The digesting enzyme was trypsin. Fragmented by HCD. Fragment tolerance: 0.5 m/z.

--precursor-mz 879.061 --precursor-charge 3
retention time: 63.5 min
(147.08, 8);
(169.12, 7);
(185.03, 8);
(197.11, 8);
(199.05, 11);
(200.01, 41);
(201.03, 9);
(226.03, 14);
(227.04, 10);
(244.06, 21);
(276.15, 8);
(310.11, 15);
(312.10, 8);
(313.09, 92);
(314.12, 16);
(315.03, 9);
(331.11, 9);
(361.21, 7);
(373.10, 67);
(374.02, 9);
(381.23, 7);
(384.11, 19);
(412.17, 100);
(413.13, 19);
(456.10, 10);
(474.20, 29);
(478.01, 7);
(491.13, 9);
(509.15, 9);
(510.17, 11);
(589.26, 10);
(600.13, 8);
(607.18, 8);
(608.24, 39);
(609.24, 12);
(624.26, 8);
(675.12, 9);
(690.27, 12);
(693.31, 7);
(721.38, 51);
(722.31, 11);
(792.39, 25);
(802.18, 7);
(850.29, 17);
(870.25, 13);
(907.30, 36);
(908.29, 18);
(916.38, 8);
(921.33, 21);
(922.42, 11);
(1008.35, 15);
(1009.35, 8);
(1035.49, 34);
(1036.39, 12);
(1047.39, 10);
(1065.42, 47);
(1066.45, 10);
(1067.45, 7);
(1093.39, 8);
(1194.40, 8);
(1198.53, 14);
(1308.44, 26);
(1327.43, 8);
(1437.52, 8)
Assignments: no assignments
Likeliest peptide: not identified
Neutral mass: 2634.161 Da